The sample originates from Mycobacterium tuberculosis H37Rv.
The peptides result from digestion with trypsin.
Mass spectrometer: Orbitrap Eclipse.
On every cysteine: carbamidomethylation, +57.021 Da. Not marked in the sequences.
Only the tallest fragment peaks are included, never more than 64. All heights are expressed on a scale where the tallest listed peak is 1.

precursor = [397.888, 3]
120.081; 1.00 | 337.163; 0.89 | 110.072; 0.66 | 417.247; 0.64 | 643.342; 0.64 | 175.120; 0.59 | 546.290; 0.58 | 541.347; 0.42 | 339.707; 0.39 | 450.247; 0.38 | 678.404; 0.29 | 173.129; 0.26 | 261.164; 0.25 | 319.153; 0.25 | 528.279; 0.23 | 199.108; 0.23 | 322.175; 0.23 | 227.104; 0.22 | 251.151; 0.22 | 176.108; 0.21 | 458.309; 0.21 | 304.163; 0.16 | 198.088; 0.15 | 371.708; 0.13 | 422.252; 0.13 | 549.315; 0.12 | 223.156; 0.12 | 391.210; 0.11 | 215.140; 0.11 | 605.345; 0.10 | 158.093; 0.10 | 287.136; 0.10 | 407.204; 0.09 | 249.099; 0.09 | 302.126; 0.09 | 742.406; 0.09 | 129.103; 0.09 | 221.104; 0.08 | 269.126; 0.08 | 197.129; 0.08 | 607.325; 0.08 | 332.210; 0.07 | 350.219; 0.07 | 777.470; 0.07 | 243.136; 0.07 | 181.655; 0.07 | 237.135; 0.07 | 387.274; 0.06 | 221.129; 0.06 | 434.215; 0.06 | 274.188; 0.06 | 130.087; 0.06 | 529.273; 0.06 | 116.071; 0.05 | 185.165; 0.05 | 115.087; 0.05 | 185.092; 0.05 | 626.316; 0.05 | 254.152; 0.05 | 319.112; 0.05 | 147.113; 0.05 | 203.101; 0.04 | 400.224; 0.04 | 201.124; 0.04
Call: AQHLVPELER
Posterior probability: 99%
Chemical formula: C52H86N16O16 | Monoisotopic mass: 1190.6408 Da | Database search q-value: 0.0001 | Taxon: Mycobacterium tuberculosis | Observed mass: 1190.642 Da
Identified fragments:
337.16,b3
110.07,imm H
417.25,y3
643.34,y5
175.12,y1
546.29,y4
450.25,b4
319.15,b3-H2O
528.28,y4-H2O
199.11,internal PE-CO
322.18,y5 2+
227.10,internal PE
251.15,internal HL
304.16,y2
371.71,y6 2+
422.25,a4
549.32,b5
223.16,internal HL-CO
215.14,internal EL-CO
158.09,y1-NH3
287.14,y2-NH3
742.41,y6
197.13,internal VP
350.22,internal HLV
243.14,internal EL
626.32,y5-NH3
400.22,y3-NH3